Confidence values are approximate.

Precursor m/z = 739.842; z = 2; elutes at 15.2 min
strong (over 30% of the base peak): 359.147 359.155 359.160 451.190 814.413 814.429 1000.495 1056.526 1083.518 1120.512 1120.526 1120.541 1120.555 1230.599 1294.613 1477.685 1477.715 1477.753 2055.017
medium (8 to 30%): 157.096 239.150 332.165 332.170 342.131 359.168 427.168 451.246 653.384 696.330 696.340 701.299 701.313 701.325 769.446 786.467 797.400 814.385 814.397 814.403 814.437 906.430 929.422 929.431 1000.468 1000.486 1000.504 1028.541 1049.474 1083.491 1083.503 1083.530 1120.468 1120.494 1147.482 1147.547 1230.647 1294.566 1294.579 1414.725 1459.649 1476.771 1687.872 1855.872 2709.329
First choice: SPFM(ox)ADIRDAPQD [0.99]
Calculated mass: 1477.6507 Da | Intensity explained: 20% | From protein: Filamin-A (FLNA, P21333) | Protein positions: 657-669 | Neutral mass: 1477.669 Da
Annotation:
  157.096 a2
  332.165 b3
  342.131 y3-NH3
  359.155 y3
  696.330 y12(2+)
  701.325 y6
  814.403 y7
  929.431 y8
  1000.468 y9
  1049.474 b9
  1056.526 b10-CH4SO
  1083.503 y10-CH4SO
  1120.512 b10
  1147.482 y10
  1294.579 y11

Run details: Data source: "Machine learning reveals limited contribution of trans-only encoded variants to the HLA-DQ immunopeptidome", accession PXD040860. Sample organism: Homo sapiens. Which protease was used? None; the peptides were measured undigested. For these measurements the instrument was TripleTOF 5600.